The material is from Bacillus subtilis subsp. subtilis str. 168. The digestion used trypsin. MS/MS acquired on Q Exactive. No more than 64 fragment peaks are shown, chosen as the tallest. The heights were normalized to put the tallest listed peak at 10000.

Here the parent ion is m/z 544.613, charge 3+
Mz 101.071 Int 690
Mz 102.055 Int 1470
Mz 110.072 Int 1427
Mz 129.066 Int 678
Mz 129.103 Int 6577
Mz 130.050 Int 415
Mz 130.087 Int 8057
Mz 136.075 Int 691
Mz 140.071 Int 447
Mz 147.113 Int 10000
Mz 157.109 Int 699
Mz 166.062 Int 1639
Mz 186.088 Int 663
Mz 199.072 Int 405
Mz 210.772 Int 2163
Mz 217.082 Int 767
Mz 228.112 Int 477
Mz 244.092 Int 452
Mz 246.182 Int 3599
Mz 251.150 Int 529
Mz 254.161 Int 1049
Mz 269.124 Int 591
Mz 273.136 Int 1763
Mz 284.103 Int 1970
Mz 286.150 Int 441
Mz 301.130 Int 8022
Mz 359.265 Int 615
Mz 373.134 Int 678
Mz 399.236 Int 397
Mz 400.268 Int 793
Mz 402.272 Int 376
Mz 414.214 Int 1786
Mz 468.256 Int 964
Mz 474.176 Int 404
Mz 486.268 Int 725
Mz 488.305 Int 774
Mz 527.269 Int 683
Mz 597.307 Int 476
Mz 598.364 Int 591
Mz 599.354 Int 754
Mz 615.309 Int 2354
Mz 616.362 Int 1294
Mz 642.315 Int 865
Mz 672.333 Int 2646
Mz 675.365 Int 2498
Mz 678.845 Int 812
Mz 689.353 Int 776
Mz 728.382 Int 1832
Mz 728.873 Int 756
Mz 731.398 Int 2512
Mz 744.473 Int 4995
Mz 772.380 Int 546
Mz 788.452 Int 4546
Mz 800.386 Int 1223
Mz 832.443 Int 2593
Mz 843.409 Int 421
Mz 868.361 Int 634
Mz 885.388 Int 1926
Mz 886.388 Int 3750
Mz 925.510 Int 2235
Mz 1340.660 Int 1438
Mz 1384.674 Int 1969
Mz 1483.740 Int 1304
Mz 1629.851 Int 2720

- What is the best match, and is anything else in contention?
  ERLSEGQTDQELVK
Confidence in the match: almost certain
Next best: none in contention

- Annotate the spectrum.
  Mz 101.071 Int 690 imm Q
Mz 102.055 Int 1470 a1
Mz 110.072 Int 1427 unassigned
Mz 129.066 Int 678 unassigned
Mz 129.103 Int 6577 y1-H2O
Mz 130.050 Int 415 unassigned
Mz 130.087 Int 8057 y1-NH3
Mz 136.075 Int 691 unassigned
Mz 140.071 Int 447 unassigned
Mz 147.113 Int 10000 y1
Mz 157.109 Int 699 unassigned
Mz 166.062 Int 1639 unassigned
Mz 186.088 Int 663 unassigned
Mz 199.072 Int 405 unassigned
Mz 210.772 Int 2163 unassigned
Mz 217.082 Int 767 unassigned
Mz 228.112 Int 477 unassigned
Mz 244.092 Int 452 unassigned
Mz 246.182 Int 3599 y2
Mz 251.150 Int 529 unassigned
Mz 254.161 Int 1049 unassigned
Mz 269.124 Int 591 b2-NH3
Mz 273.136 Int 1763 unassigned
Mz 284.103 Int 1970 unassigned
Mz 286.150 Int 441 b2
Mz 301.130 Int 8022 unassigned
Mz 359.265 Int 615 y3
Mz 373.134 Int 678 internal-DQE
Mz 399.236 Int 397 b3
Mz 400.268 Int 793 unassigned
Mz 402.272 Int 376 unassigned
Mz 414.214 Int 1786 unassigned
Mz 468.256 Int 964 b4-H2O
Mz 474.176 Int 404 unassigned
Mz 486.268 Int 725 b4
Mz 488.305 Int 774 y4
Mz 527.269 Int 683 unassigned
Mz 597.307 Int 476 b5-H2O
Mz 598.364 Int 591 y5-H2O
Mz 599.354 Int 754 unassigned
Mz 615.309 Int 2354 b5
Mz 616.362 Int 1294 y5
Mz 642.315 Int 865 unassigned
Mz 672.333 Int 2646 b6
Mz 675.365 Int 2498 unassigned
Mz 678.845 Int 812 unassigned
Mz 689.353 Int 776 unassigned
Mz 728.382 Int 1832 unassigned
Mz 728.873 Int 756 unassigned
Mz 731.398 Int 2512 y6
Mz 744.473 Int 4995 unassigned
Mz 772.380 Int 546 unassigned
Mz 788.452 Int 4546 unassigned
Mz 800.386 Int 1223 b7
Mz 832.443 Int 2593 y7
Mz 843.409 Int 421 unassigned
Mz 868.361 Int 634 unassigned
Mz 885.388 Int 1926 unassigned
Mz 886.388 Int 3750 unassigned
Mz 925.510 Int 2235 unassigned
Mz 1340.660 Int 1438 unassigned
Mz 1384.674 Int 1969 unassigned
Mz 1483.740 Int 1304 unassigned
Mz 1629.851 Int 2720 unassigned

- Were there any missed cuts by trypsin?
  Missed sites: 1, after R2.